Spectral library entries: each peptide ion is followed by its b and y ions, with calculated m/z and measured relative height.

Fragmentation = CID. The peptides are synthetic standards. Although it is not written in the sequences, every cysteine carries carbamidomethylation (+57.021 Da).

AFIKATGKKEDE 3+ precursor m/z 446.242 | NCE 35
#1 148.060(0.020) "y1+"
#2 219.113(0.080) "b2+"
#3 353.174(0.010) "y6++"
#4 403.698(0.070) "y7++"
#5 439.217(0.020) "y8++"
#6 503.264(0.120) "y9++"
#7 520.225(0.020) "y4+"
#8 537.819(0.020) "b10++"
#9 559.806(1.000) "y10++"
#10 595.332(0.130) "b11++"
#11 633.340(0.080) "y11++"
#12 877.426(0.040) "y8+"

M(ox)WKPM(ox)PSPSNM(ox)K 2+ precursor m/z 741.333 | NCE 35
#1 334.122(0.267) "b2+"
#2 462.217(0.200) "b3+"
#3 510.728(0.067) "y9++"
#4 574.776(0.200) "y10++"
#5 592.276(0.200) "y5+"
#6 667.815(0.200) "y11++"
#7 679.308(0.067) "y6+"
#8 706.305(0.200) "b5+"
#9 776.361(0.200) "y7+"
#10 890.390(0.133) "b7+"
#11 1020.449(1.000) "y9+"
#12 1148.544(0.133) "y10+"

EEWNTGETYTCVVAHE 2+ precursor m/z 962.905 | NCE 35
#1 285.119(0.040) "y2+"
#2 356.156(0.140) "y3+"
#3 445.172(0.040) "b3+"
#4 455.225(0.240) "y4+"
#5 554.293(0.110) "y5+"
#6 559.215(0.050) "b4+"
#7 660.262(0.100) "b5+"
#8 683.801(0.030) "y12++"
#9 714.324(0.330) "y6+"
#10 717.284(0.040) "b6+"
#11 740.822(0.020) "y13++"
#12 815.372(0.730) "y7+"
#13 833.862(0.760) "y14++"
#14 846.326(0.130) "b7+"
#15 889.378(0.160) "b15++"
#16 898.383(0.080) "y15++"
#17 947.374(0.060) "b8+"
#18 978.435(0.460) "y8+"
#19 1079.483(1.000) "y9+"
#20 1110.438(0.090) "b9+"
#21 1208.525(0.250) "y10+"
#22 1211.485(0.060) "b10+"
#23 1265.547(0.990) "y11+"
#24 1366.594(0.430) "y12+"
#25 1371.516(0.030) "b11+"
#26 1470.584(0.080) "b12+"
#27 1480.637(0.200) "y13+"
#28 1569.653(0.090) "b13+"
#29 1640.690(0.030) "b14+"
#30 1666.717(0.020) "y14+"

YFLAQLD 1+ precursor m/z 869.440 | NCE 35
#1 311.139(0.060) "b2+"
#2 375.187(0.050) "y3+"
#3 424.223(0.090) "b3+"
#4 446.225(0.060) "y4+"
#5 495.260(0.090) "b4+"
#6 559.309(0.100) "y5+"
#7 623.319(0.420) "b5+"
#8 736.403(1.000) "b6+"

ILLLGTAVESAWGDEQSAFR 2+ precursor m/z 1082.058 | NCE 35
#1 322.187(0.040) "y2+"
#2 340.259(0.020) "b3+"
#3 393.224(0.040) "y3+"
#4 453.344(0.070) "b4+"
#5 480.257(0.140) "y4+"
#6 510.365(0.030) "b5+"
#7 583.765(0.010) "y10++"
#8 608.315(0.040) "y5+"
#9 611.413(0.040) "b6+"
#10 682.450(0.090) "b7+"
#11 737.358(0.190) "y6+"
#12 781.518(0.200) "b8+"
#13 827.379(0.030) "y15++"
#14 852.385(0.110) "y7+"
#15 855.890(0.080) "y16++"
#16 909.406(0.940) "y8+"
#17 910.561(0.500) "b9+"
#18 912.432(0.260) "y17++"
#19 968.974(0.310) "y18++"
#20 997.593(0.260) "b10+"
#21 1068.630(0.300) "b11+"
#22 1095.485(1.000) "y9+"
#23 1166.522(0.570) "y10+"
#24 1253.555(0.790) "y11+"
#25 1254.709(0.750) "b12+"
#26 1311.731(0.110) "b13+"
#27 1382.597(0.750) "y12+"
#28 1426.758(0.060) "b14+"
#29 1481.666(0.430) "y13+"
#30 1552.703(0.180) "y14+"
#31 1555.800(0.040) "b15+"
#32 1653.750(0.060) "y15+"
#33 1683.859(0.100) "b16+"
#34 1710.772(0.220) "y16+"
#35 1770.891(0.030) "b17+"
#36 1823.856(0.040) "y17+"
#37 1841.928(0.060) "b18+"
#38 1988.996(0.080) "b19+"

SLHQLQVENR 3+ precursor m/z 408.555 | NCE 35
#1 175.119(0.010) "y1+"
#2 201.123(0.050) "b2+"
#3 209.606(0.010) "y3++"
#4 259.140(0.130) "y4++"
#5 289.162(0.200) "y2+"
#6 290.166(0.120) "b5++"
#7 323.169(0.160) "y5++"
#8 338.182(0.040) "b3+"
#9 354.195(0.430) "b6++"
#10 379.711(0.020) "y6++"
#11 418.204(0.580) "y3+"
#12 443.741(0.010) "y7++"
#13 466.241(0.040) "b4+"
#14 468.251(0.070) "b8++"
#15 512.270(0.090) "y8++"
#16 517.273(1.000) "y4+"
#17 568.812(0.010) "y9++"
#18 579.325(0.140) "b5+"
#19 645.331(0.060) "y5+"
#20 707.383(0.170) "b6+"
#21 806.452(0.020) "b7+"

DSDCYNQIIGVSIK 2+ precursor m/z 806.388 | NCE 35
#1 260.197(0.030) "y2+"
#2 318.093(0.020) "b3+"
#3 347.229(0.890) "y3+"
#4 446.297(0.080) "y4+"
#5 478.124(0.060) "b4+"
#6 503.319(0.970) "y5+"
#7 567.830(0.020) "y10++"
#8 616.403(0.510) "y6+"
#9 641.187(0.110) "b5+"
#10 647.845(0.210) "y11++"
#11 705.358(0.120) "y12++"
#12 729.487(0.230) "y7+"
#13 748.874(0.020) "y13++"
#14 755.230(0.090) "b6+"
#15 857.545(0.180) "y8+"
#16 883.289(0.100) "b7+"
#17 971.588(0.380) "y9+"
#18 996.373(0.290) "b8+"
#19 1109.457(0.500) "b9+"
#20 1134.652(0.200) "y10+"
#21 1166.478(0.070) "b10+"
#22 1265.547(1.000) "b11+"
#23 1294.682(0.030) "y11+"
#24 1352.579(0.060) "b12+"
#25 1465.663(0.030) "b13+"

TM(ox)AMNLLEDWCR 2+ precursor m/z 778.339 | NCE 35
#1 249.090(0.070) "b2+"
#2 320.127(0.110) "b3+"
#3 335.150(0.160) "y2+"
#4 451.168(0.090) "b4+"
#5 521.229(0.350) "y3+"
#6 565.211(0.080) "b5+"
#7 618.779(0.030) "y9++"
#8 636.256(0.690) "y4+"
#9 654.297(0.040) "y10++"
#10 678.295(0.300) "b6+"
#11 727.815(0.070) "y11++"
#12 765.298(0.910) "y5+"
#13 791.379(0.100) "b7+"
#14 878.383(1.000) "y6+"
#15 920.422(0.160) "b8+"
#16 991.467(0.300) "y7+"
#17 1035.448(0.170) "b9+"
#18 1105.510(0.460) "y8+"
#19 1221.528(0.080) "b10+"
#20 1236.550(0.150) "y9+"
#21 1307.587(0.350) "y10+"
#22 1381.558(0.080) "b11+"

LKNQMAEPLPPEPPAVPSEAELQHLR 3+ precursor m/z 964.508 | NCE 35
#1 425.262(0.030) "y3+"
#2 553.320(0.020) "y4+"
#3 590.309(0.130) "y10++"
#4 615.328(0.020) "b5+"
#5 639.844(0.030) "y11++"
#6 666.405(0.050) "y5+"
#7 674.850(0.020) "b12++"
#8 686.365(0.040) "b6+"
#9 723.376(0.020) "b13++"
#10 772.415(0.930) "y14++"
#11 795.447(0.030) "y6+"
#12 807.421(0.040) "b15++"
#13 815.408(0.140) "b7+"
#14 856.956(0.250) "b16++"
#15 866.484(0.040) "y7+"
#16 885.463(0.040) "y16++"
#17 905.482(0.020) "b17++"
#18 912.461(0.020) "b8+"
#19 933.989(1.000) "y17++"
#20 948.998(0.020) "b18++"
#21 995.527(0.020) "y8+"
#22 1025.545(0.330) "b9+"
#23 1039.057(0.300) "y19++"
#24 1082.559(0.030) "y9+"
#25 1103.579(0.050) "y20++"
#26 1122.598(0.020) "b10+"
#27 1139.097(0.080) "y21++"
#28 1170.101(0.010) "b22++"
#29 1179.612(0.570) "y10+"
#30 1204.618(0.010) "y22++"
#31 1234.130(0.020) "b23++"
#32 1268.647(0.010) "y23++"
#33 1278.680(0.030) "y11+"
#34 1302.660(0.030) "b24++"
#35 1325.668(0.040) "y24++"
#36 1348.693(0.330) "b12+"
#37 1349.717(0.230) "y12+"
#38 1359.202(0.040) "b25++"
#39 1446.770(0.050) "y13+"
#40 1543.823(0.060) "y14+"
#41 1613.836(0.010) "b15+"
#42 1712.904(0.070) "b16+"

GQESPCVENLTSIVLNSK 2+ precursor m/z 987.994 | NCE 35
#1 315.130(0.010) "b3+"
#2 348.188(0.110) "y3+"
#3 402.162(0.030) "b4+"
#4 461.272(0.220) "y4+"
#5 560.340(0.380) "y5+"
#6 659.245(0.030) "b6+"
#7 673.424(0.110) "y6+"
#8 738.890(0.020) "y13++"
#9 758.314(0.230) "b7+"
#10 760.456(0.270) "y7+"
#11 787.416(1.000) "y14++"
#12 830.932(0.460) "y15++"
#13 861.504(0.330) "y8+"
#14 887.356(0.120) "b8+"
#15 895.454(0.120) "y16++"
#16 959.483(0.190) "y17++"
#17 974.588(0.170) "y9+"
#18 1088.631(0.350) "y10+"
#19 1114.483(0.120) "b10+"
#20 1215.531(0.120) "b11+"
#21 1217.674(0.550) "y11+"
#22 1302.563(0.040) "b12+"
#23 1316.742(0.160) "y12+"
#24 1415.647(0.220) "b13+"
#25 1476.773(0.070) "y13+"
#26 1514.716(0.180) "b14+"
#27 1573.825(0.710) "y14+"
#28 1627.800(0.120) "b15+"
#29 1660.857(0.140) "y15+"
#30 1741.843(0.050) "b16+"
#31 1789.900(0.030) "y16+"
#32 1828.875(0.040) "b17+"

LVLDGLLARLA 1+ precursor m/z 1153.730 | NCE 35
#1 611.376(0.010) "b6+"
#2 713.467(1.000) "y7+"
#3 828.494(0.020) "y8+"
#4 951.599(0.130) "b9+"
#5 1064.683(0.100) "b10+"